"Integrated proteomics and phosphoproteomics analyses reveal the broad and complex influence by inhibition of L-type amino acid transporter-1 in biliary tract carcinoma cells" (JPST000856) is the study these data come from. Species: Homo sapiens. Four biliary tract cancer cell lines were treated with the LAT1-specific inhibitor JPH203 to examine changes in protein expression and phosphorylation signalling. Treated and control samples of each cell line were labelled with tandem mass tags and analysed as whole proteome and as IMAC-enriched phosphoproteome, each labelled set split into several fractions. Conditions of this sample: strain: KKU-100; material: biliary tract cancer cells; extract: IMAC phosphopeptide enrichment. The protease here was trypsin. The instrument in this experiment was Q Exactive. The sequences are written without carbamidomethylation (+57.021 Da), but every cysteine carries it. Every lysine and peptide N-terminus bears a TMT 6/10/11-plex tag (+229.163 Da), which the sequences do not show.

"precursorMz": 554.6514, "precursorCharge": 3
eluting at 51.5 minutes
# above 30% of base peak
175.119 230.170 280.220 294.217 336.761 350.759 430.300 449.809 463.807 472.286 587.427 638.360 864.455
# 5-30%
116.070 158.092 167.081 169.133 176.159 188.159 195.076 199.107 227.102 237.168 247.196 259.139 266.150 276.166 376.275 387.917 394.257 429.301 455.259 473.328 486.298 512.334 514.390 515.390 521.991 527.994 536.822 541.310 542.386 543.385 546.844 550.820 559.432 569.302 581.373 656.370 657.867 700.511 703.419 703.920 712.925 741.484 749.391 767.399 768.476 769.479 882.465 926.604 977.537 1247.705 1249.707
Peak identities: 175.119: y1 +R | 276.166: y2 +T | 472.286: y4 +PV | 587.427: b1 +K | 294.217: b1^2+ | 700.511: b2 +I | 350.759: b2^2+ | 926.604: b4 +PE | 463.807: b4^2+ | 512.334: b5^2+ +P | 158.092: y1-NH3 | 259.139: y2-NH3 | 455.259: y4-NH3 | 541.310: y5-H3PO4 | 638.360: y6-H3PO4 | 767.399: y7-H3PO4 | 864.455: y8-H3PO4 | 977.537: y9-H3PO4 | 546.844: b6-H3PO4^2+ | 559.432: a1 | 521.991: precursor-H3PO4^3+ | 199.107: int(PE-CO) | 227.102: int(PE) | 230.170: cleaved tag
Proposed peptides:
1) KIPEPS(ph)PVTR (prob. 0.99)
Mods: phosphorylation on S6
Formula: C66[13C]8H127N16[15N]2O22P
Calculated mass: 1660.9319 Da
Matched intensity: 51%
From protein: Kinesin-like protein KIF21A (KIF21A, Q7Z4S6)
Species: Homo sapiens
Order taken from the database: P3-E4, P7-V8